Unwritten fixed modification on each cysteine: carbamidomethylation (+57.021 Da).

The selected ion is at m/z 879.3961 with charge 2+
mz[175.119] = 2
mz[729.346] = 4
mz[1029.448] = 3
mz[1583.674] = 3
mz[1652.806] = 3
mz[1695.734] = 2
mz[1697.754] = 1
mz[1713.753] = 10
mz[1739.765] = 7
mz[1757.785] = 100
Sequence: TVAIYSEQDTGQMHR + a sodium ion in place of a proton (+21.982 Da) (site open), tentative
Assignments:
mz[175.119] = 2 "y1"
mz[729.346] = 4 "y6"
mz[1029.448] = 3 "b9"
mz[1583.674] = 3 "b14"
mz[1652.806] = 3 "unassigned"
mz[1695.734] = 2 "unassigned"
mz[1697.754] = 1 "unassigned"
mz[1713.753] = 10 "unassigned"
mz[1739.765] = 7 "unassigned"
mz[1757.785] = 100 "parent"

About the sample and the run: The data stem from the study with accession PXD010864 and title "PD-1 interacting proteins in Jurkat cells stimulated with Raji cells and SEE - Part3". The material is from Homo sapiens. Sample details: strain: Jurkat T cells with Raji B cells; material: cell lysate; extract: Strep-Tactin affinity purification of PD-1 complexes. The digest was prepared with trypsin. The measurements were made on Orbitrap Fusion Lumos. Multiply charged fragments may be listed at their singly charged m/z, since the data were charge-deconvoluted.